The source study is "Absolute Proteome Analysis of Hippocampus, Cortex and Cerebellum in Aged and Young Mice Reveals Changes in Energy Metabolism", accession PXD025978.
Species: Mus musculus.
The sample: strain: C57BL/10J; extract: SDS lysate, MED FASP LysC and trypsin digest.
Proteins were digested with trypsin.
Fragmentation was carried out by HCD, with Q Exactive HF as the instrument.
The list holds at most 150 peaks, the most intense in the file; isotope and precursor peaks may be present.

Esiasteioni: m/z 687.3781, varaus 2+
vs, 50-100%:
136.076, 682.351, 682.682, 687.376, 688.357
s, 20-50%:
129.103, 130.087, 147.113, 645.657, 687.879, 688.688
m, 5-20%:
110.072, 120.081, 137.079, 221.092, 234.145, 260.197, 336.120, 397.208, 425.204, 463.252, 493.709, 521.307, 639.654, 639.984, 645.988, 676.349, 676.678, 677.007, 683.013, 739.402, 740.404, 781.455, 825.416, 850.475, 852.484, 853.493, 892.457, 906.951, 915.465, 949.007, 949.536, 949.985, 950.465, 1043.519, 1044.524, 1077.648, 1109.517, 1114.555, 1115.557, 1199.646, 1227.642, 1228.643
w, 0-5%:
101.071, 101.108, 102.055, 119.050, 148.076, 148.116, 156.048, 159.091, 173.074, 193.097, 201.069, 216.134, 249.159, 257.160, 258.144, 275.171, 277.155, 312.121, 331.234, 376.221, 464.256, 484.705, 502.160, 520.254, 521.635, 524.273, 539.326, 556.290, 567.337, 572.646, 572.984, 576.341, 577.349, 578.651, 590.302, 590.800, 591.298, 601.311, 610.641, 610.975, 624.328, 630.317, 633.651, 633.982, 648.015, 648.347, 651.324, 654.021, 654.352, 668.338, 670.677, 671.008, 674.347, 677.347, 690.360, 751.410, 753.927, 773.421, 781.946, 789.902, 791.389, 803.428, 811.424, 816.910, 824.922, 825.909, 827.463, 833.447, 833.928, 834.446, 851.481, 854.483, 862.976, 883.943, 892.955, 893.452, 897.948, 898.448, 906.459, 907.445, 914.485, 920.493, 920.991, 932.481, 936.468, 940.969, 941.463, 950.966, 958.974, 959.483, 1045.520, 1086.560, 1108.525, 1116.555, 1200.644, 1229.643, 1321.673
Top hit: [Gln->pyro-Glu]-QEALVARYEALK
Assignment confidence: 0.99
Also possible: nothing close
PTMs: cyclisation to pyroglutamate on the N-terminus
Formula: C62H100N16O19
Theoretical neutral mass: 1372.7351 Da
Mass error: +4.8 ppm
Bonds covered: 9 of 11
From protein: Spectrin alpha chain, non-erythrocytic 1 (Sptan1, P16546)
Residues: 759-770
Measured neutral mass: 1372.742 Da
Residues the ladder does not order: Q1-E2, A6-R7
Fragment ions: {"147.113": "y1 +K", "260.197": "y2 +L", "331.234": "y3 +A", "850.475": "y7", "949.536": "y8 +V", "567.337": "y10(2+) +AL", "312.121": "b3 +[Gln->pyro-Glu]-QEA", "425.204": "b4 +L", "524.273": "b5 +V", "751.410": "b7 +AR", "914.485": "b8 +Y", "1043.519": "b9 +E", "1114.555": "b10 +A", "1227.642": "b11 +L", "129.103": "y1-H2O", "130.087": "y1-NH3", "833.447": "y7-NH3", "397.208": "a4", "1086.560": "a10", "1199.646": "a11", "687.376": "prec(2+)", "520.254": "internal-ARYE", "101.071": "immonium Q", "101.108": "immonium K", "102.055": "immonium E", "136.076": "immonium Y", "137.079": "immonium Y M+1", "148.116": "y1 M+1", "687.879": "prec(2+) M+1", "851.481": "y7 M+1", "1044.524": "b9 M+1", "1045.520": "b9 M+2", "1115.557": "b10 M+1", "1116.555": "b10 M+2", "1200.644": "a11 M+1", "1228.643": "b11 M+1", "1229.643": "b11 M+2"}